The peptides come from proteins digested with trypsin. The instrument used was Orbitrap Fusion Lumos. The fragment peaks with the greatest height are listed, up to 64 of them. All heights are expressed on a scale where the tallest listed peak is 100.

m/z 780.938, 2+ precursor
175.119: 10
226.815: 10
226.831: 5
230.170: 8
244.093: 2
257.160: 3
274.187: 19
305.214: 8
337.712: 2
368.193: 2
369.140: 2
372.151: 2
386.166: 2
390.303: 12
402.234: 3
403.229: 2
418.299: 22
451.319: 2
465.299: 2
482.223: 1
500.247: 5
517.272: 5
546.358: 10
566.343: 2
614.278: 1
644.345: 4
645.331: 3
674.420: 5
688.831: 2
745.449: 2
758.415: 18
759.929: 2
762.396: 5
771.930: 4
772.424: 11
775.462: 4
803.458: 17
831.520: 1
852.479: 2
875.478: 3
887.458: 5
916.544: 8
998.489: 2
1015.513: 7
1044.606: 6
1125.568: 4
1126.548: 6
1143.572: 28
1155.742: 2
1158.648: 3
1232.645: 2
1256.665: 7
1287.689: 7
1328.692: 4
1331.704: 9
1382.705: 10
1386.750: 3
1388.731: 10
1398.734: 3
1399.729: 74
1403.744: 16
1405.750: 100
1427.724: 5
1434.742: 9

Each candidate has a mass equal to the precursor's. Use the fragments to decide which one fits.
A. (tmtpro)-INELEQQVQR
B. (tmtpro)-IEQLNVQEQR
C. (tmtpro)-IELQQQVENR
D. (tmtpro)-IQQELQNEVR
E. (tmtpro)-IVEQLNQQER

(D)
Totals of matched b and y ions: 4 for A, 4 for B, 8 for C, 18 for D and 4 for E.

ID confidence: high
Labelled peaks: y1 = 175.119; internal NE = 244.093; y2-17 = 257.160; y2 = 274.187; tag ion = 305.214; internal QNE = 372.151; internal QQE = 386.166; a1 = 390.303; y3 = 403.229; b1 = 418.299; y4-17 = 500.247; y4 = 517.272; b2 = 546.358; y5 = 645.331; b3 = 674.420; y6 = 758.415; p-18^2 = 771.930; p-17^2 = 772.424; a4 = 775.462; b4 = 803.458; y7 = 887.458; b5 = 916.544; y8-17 = 998.489; y8 = 1015.513; b6 = 1044.606; y9-18 = 1125.568; y9-17 = 1126.548; y9 = 1143.572; b7 = 1158.648; b8 = 1287.689; b9 = 1386.750